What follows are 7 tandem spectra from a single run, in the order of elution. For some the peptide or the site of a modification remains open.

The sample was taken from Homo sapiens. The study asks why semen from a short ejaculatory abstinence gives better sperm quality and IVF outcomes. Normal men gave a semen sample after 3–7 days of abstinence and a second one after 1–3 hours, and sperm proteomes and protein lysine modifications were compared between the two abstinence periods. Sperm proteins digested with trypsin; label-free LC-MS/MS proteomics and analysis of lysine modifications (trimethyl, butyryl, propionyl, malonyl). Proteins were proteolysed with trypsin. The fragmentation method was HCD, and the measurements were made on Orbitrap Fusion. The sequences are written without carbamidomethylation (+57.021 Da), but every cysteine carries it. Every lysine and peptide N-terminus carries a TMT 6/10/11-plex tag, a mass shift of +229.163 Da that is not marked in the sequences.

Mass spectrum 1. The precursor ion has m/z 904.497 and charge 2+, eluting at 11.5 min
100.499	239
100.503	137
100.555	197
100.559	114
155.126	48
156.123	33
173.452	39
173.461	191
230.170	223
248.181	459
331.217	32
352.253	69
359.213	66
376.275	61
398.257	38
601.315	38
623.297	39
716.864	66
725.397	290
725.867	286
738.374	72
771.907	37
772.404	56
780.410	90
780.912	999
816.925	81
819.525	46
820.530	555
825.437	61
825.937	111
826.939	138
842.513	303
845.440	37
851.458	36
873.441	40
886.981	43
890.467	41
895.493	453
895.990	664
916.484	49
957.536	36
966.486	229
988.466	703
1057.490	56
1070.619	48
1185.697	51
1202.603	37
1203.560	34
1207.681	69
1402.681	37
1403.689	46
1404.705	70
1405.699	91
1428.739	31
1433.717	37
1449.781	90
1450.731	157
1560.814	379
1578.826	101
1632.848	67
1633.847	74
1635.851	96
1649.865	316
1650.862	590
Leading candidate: no confident match

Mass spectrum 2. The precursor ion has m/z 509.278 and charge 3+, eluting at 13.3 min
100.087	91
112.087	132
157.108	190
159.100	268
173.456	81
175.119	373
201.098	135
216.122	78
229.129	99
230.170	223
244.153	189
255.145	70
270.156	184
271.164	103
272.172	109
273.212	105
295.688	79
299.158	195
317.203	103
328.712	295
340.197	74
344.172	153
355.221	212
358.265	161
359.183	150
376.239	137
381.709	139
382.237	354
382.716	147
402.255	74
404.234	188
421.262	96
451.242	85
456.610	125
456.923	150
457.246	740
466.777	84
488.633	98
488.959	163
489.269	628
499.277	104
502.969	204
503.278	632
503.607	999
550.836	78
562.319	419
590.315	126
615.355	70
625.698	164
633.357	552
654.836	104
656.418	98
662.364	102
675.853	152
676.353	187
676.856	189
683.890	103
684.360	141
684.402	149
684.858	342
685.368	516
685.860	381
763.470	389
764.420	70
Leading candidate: unknown

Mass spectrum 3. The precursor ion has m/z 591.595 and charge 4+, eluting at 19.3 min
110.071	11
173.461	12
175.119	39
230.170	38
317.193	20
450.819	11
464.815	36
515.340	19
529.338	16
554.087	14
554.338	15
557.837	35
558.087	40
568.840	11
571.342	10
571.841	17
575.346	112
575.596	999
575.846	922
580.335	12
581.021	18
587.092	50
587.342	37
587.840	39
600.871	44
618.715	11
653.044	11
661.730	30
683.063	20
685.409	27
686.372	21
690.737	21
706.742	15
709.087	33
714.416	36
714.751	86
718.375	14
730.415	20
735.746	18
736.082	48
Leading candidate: ILKDEM(ox)NKEIEAAR (fairly confident)
PTMs: oxidation on M6
Molecular formula: C94[13C]12H182N23[15N]3O31S
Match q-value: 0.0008
From protein: Outer dense fiber protein 2 (ODF2, Q5BJF6)
Location: 573-586
Interpreted peaks: 575.596: parent-64^4+ | 575.846: parent-64^4+ M+1 | 587.092: parent-18^4+ | 175.119: y1 | 230.170: intact tag | 587.342: parent-17^4+ | 464.815: b4^2+ | 686.372: y10-64^2+ | 683.063: b11^3+ | 730.415: b13^3+ | 317.193: y3 | 529.338: b5^2+ | 706.742: b12^3+ | 718.375: y10^2+ | 580.335: y8^2+

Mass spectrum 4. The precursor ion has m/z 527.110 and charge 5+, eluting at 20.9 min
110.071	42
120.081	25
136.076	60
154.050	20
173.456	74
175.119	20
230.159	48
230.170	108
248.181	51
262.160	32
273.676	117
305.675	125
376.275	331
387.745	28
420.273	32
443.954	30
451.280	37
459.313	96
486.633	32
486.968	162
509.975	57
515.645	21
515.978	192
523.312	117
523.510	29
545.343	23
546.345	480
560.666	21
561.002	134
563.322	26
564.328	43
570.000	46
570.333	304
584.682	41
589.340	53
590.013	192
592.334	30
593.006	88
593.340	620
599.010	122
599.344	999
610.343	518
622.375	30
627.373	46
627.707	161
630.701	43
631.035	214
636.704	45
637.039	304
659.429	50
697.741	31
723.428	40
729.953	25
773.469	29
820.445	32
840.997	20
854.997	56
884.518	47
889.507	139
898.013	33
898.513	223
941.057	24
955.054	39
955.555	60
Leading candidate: KAQDKAESYSLISM(ox)K (confident)
PTMs: oxidation on M14
Molecular formula: C105[13C]16H203N23[15N]4O34S
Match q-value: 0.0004
From protein: A-kinase anchor protein 3 (AKAP3, O75969)
Location: 396-410
Interpreted peaks: 599.344: b10^3+ | 610.343: y3 | 546.345: y3-64 | 376.275: y1 | 570.333: b9^3+ | 637.039: b11^3+ | 898.513: b10^2+ | 515.978: b8^3+ | 486.968: b7^3+ | 889.507: b10-18^2+ | 305.675: y3^2+ | 523.312: y2 | 273.676: y3-64^2+ | 230.170: intact tag | 459.313: y2-64 | 955.555: b11^2+ M+1 | 136.076: imm. Y | 854.997: b9^2+ | 659.429: y4-64 | 230.159: y2-64^2+ | 884.518: b4-17 | 723.428: y4 | 955.054: b11^2+ | 451.280: b4^2+ | 262.160: y2^2+ | 420.273: b5^3+ | 592.334: y3-18 | 443.954: b6^3+ | 523.510: parent-18^5+ | 773.469: b8^2+ | 729.953: b7^2+

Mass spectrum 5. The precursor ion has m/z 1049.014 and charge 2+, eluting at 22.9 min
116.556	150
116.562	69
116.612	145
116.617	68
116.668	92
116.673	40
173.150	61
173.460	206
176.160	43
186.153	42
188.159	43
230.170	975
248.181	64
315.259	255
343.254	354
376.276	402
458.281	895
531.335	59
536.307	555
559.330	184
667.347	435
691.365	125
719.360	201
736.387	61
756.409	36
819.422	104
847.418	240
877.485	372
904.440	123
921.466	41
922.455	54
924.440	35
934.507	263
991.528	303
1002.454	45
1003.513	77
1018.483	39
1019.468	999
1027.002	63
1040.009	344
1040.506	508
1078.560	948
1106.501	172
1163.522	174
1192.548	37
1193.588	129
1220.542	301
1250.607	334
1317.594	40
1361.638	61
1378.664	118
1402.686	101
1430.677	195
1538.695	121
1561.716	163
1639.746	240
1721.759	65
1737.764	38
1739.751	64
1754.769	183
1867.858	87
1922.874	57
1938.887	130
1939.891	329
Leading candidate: IDTCQGDSGGPLMCK (confident)
PTMs: only the fixed ones
Molecular formula: C80[13C]8H147N21[15N]2O29S3
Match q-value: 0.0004
From protein: Acrosin (ACR, P10323)
Location: 233-247
Interpreted peaks: 1019.468: b7 | 230.170: intact tag | 1078.560: y8 | 458.281: b2 | 536.307: y2 | 1040.506: parent-17^2+ | 667.347: y3 | 376.276: y1 | 877.485: y5 | 343.254: b1 | 1040.009: parent-18^2+ | 1250.607: y10 | 991.528: y7 | 1220.542: b10 | 934.507: y6 | 315.259: a1 | 847.418: b5 | 1639.746: y13 | 719.360: b4 | 1430.677: b12 | 559.330: b3 | 1754.769: y14 | 1163.522: b9 | 1106.501: b8 | 1561.716: b13 | 1193.588: y9 | 691.365: a4 | 904.440: b6 | 1538.695: y12 | 1378.664: y11 | 819.422: a5 | 1402.686: a12 | 1721.759: b14 | 1361.638: y11-17 | 531.335: a3 | 1317.594: b11 | 1192.548: a10

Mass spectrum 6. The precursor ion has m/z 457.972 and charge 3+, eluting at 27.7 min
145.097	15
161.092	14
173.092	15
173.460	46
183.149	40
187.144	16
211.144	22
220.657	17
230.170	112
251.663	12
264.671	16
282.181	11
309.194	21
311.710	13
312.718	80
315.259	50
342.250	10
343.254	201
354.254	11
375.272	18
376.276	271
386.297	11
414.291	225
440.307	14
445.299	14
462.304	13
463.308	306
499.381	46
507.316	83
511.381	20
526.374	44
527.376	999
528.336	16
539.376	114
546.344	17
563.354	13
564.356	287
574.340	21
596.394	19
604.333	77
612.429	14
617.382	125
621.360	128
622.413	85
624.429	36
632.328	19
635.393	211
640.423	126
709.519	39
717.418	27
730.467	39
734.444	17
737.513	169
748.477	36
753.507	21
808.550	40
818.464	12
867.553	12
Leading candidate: IALPLATSK (confident)
PTMs: only the fixed ones
Molecular formula: C58[13C]8H116N12[15N]2O16
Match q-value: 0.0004
From protein: Outer dynein arm-docking complex subunit 3 (ODAD3, A5D8V7)
Location: 546-554
Interpreted peaks: 527.376: b3 | 463.308: y2 | 564.356: y3 | 376.276: y1 | 414.291: b2 | 635.393: y4 | 343.254: b1 | 737.513: b5 | 617.382: y4-18 | 230.170: intact tag | 315.259: a1 | 499.381: a3 | 808.550: b6 | 183.149: internal LP-28 | 709.519: a5 | 730.467: y5-18 | 624.429: b4 | 748.477: y5 | 211.144: internal LP | 309.194: y4-18^2+ | 546.344: y3-18 | 145.097: internal AT-28 | 173.092: internal AT | 445.299: y2-18 | 282.181: internal ALP | 386.297: a2
Further peaks fit a co-eluting peptide: IPVTLNMK/3 at m/z 458.62, with 440.307: b2 | 507.316: y2 | 539.376: b3 | 621.360: y3 | 640.423: b4 | 734.444: y4 | 753.507: b5 | 867.553: b6

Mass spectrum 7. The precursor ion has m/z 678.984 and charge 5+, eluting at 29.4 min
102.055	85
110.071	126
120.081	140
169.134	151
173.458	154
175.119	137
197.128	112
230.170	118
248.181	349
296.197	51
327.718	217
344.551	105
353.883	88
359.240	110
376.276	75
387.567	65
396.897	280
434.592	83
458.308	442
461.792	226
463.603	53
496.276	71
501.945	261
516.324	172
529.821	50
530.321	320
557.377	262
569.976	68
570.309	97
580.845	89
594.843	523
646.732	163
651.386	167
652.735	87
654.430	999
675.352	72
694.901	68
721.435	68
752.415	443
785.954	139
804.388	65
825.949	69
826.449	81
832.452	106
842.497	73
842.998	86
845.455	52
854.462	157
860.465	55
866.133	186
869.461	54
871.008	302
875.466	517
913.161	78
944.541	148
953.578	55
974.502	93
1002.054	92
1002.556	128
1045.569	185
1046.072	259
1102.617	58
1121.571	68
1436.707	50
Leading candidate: unidentified